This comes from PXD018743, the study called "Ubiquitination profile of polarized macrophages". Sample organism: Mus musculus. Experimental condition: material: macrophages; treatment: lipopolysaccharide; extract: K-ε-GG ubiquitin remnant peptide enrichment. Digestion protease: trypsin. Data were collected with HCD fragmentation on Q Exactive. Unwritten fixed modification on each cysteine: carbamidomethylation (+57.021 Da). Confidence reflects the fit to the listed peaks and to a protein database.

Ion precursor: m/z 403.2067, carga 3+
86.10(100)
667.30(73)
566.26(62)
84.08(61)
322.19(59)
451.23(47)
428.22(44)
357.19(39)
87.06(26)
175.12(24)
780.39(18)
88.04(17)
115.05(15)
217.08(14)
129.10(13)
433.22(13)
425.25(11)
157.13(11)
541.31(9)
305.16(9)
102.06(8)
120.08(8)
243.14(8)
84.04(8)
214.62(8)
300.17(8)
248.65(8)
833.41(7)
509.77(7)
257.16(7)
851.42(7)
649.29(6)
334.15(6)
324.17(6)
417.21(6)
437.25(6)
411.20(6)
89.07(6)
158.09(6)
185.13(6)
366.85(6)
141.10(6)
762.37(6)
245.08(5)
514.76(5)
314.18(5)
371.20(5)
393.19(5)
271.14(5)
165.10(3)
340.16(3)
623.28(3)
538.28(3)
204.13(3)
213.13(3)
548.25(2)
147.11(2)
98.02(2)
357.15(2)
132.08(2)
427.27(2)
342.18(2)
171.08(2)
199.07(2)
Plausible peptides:
* NK(gg)ALTDEFR (confidence 0.99)
Chemical formula: C51H82N16O18; Precursor error: -0.9 ppm; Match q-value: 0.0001; Protein's organism: Mus musculus; Neutral mass: 1206.598 Da; Order taken from the database: N1-K2
Interpreted peaks: y1 +R = 175.12 | y2 +F = 322.19 | y3 +E = 451.23 | y4 +D = 566.26 | y5 +T = 667.30 | y5^2 = 334.15 | y6 +L = 780.39 | y7 +A = 851.42 | b2 +NK(gg) = 357.19 | b3 +A = 428.22 | b3^2 = 214.62 | b4 +L = 541.31 | y1-NH3 = 158.09 | y2-NH3 = 305.16 | y3-H2O = 433.22 | y4-H2O = 548.25 | y5-H2O = 649.29 | y6-H2O = 762.37 | y7-H2O = 833.41 | y7-H2O^2 = 417.21 | y8-H2O^2 = 538.28 | b2-NH3 = 340.16 | b3-NH3 = 411.20 | a1 = 87.06 | int AL-CO = 157.13 | int AL = 185.13 | int TD-H2O = 199.07 | int TD = 217.08 | int DE = 245.08 | int K(gg)A = 314.18 | int K(gg)AL = 427.27 | imm. E-H2O = 84.04 | imm. L/I = 86.10 | imm. D = 88.04 | imm. E = 102.06 | imm. F = 120.08